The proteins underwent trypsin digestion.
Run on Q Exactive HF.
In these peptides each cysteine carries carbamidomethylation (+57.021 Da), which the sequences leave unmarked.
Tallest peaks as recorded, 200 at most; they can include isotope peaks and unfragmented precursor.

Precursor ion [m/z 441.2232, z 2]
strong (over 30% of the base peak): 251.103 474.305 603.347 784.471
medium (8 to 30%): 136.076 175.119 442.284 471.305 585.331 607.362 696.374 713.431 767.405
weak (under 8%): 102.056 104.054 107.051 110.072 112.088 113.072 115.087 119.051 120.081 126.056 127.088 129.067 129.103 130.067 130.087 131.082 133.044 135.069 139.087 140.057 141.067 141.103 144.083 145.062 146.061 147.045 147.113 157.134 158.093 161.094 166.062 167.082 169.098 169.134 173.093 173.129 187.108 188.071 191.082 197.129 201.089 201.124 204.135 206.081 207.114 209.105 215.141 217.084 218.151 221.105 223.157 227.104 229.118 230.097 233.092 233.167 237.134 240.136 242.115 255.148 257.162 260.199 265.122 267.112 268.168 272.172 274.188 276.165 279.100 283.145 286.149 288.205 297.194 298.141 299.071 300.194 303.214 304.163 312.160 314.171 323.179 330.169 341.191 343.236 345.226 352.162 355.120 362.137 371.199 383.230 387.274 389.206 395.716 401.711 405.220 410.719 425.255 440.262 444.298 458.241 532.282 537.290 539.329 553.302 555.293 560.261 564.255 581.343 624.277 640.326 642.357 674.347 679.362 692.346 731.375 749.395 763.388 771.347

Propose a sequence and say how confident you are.
DYESLVR (prob. 98%)

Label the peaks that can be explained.
102.056,Imm-E
112.088,Imm-R-NH3
136.076,Imm-Y
158.093,y1-NH3
173.129,internal SL-CO
175.119,y1
201.124,internal SL
217.084,internal ES
251.103,a2
257.162,y2-NH3
274.188,y2
279.100,b2
300.194,internal SLV
330.169,internal ESL
387.274,y3
474.305,y4
585.331,y5-H2O
603.347,y5

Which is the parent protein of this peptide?
Eukaryotic translation initiation factor 3 subunit C (BN1205_013330, A0A0F7UU03, Toxoplasma gondii), residues 94 to 100 (shared; other genes: 1).

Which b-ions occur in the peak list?
b2.

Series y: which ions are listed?
y1, y2, y3, y4 and y5.

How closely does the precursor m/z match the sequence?
That is an error of +3.2 ppm, since the calculated m/z is 441.2218.